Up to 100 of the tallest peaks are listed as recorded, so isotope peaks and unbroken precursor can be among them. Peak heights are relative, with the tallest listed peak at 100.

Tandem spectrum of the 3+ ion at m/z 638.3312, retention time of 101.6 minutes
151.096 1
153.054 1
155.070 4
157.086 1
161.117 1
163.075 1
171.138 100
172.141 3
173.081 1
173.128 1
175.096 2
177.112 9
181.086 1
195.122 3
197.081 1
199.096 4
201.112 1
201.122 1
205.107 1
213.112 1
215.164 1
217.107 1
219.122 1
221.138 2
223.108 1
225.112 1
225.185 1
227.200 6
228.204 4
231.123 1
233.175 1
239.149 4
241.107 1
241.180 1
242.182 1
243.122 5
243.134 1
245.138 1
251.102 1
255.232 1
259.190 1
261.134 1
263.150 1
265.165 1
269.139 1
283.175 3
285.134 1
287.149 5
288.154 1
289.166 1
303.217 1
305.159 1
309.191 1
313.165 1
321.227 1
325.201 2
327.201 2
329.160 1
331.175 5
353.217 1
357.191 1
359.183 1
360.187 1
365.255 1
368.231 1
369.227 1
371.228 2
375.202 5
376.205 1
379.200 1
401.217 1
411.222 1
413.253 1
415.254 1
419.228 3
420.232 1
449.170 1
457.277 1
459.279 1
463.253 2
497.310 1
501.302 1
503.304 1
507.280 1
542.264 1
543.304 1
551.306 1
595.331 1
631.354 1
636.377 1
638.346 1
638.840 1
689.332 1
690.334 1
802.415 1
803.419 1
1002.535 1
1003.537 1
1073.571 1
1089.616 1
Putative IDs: {"SYLEFSLASLIFYTMK": "60%"}
Neutral mass: 1911.972 Da
Marked peaks: 379.200 -> y(3) | 542.264 -> y(4) | 689.332 -> y(5) | 802.415 -> y(6) | 1002.535 -> y(8) | 1073.571 -> y(9) | 251.102 -> b(2) | 223.108 -> a(2) | 690.334 -> y(5) M+1 | 803.419 -> y(6) M+1 | 1003.537 -> y(8) M+1

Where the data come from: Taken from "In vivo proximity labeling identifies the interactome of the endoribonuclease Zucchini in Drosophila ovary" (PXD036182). Sample organism: Drosophila melanogaster. Sample details: material: ovary; genotype: transgenic Zucchini-TurboID; treatment: bait: Zucchini-TurboID; extract: streptavidin-enriched biotinylated peptides. Enzyme used for proteolysis: trypsin. Measured on Orbitrap Eclipse (HCD).